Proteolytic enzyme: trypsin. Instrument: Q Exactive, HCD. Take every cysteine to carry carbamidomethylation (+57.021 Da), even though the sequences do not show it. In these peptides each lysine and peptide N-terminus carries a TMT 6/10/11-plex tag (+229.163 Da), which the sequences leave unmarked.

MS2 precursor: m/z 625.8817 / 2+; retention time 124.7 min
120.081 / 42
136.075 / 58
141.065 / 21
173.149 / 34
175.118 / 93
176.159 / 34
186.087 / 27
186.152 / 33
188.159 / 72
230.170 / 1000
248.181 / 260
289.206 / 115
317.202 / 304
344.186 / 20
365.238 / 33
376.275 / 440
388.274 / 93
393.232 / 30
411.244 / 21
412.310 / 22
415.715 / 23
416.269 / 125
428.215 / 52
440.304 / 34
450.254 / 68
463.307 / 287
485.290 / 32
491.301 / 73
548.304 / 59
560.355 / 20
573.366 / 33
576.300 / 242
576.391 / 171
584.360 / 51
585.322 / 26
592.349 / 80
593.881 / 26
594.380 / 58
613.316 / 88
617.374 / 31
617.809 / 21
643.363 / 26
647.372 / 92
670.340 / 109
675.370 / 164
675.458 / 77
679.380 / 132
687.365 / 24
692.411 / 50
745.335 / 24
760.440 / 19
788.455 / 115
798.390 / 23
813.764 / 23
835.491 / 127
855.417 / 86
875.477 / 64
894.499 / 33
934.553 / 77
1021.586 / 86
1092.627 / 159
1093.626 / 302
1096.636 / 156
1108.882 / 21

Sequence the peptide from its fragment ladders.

The precursor's neutral mass is 1249.749 Da, given m/z 625.8817 and charge 2+.

y ladder from the C-terminus, baseline water + proton = 19.018:
y1 376.275: +357.257 = K(+229.16)
y2 463.307: +87.032 = S
y3 576.391: +113.084 = L/I
y4 675.458: +99.067 = V
y5 835.491: +160.033 = C(+57.02)
y6 934.553: +99.062 = V
The last y ion falls 316.20 short of MH+, which corresponds to S with the terminal +229.16

b ions: N-terminus first, starting mass one proton (1.007):
b1 317.202: +316.195 = S with the terminal +229.16
b2 416.269: +99.067 = V
b3 576.300: +160.031 = C(+57.02)
b4 675.370: +99.070 = V
b5 788.455: +113.085 = L/I
b6 875.477: +87.022 = S
Interval from the last b ion to the full peptide (MH+ less H2O): 357.27 = K(+229.16)

The matched peptide is SVCVLSK, calculated mass 1249.747 Da. The steps do not tell L from I, so the letters chosen there are not shown by the ladders.

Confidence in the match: very high
Assignments: {"230.170": "tag ion", "376.275": "y1", "317.202": "b1", "463.307": "y2", "576.300": "b3", "576.391": "y3", "675.370": "b4", "835.491": "y5", "416.269": "b2", "289.206": "a1", "788.455": "b5", "388.274": "a2", "647.372": "a4", "934.553": "y6", "675.458": "y4", "875.477": "b6", "548.304": "a3"}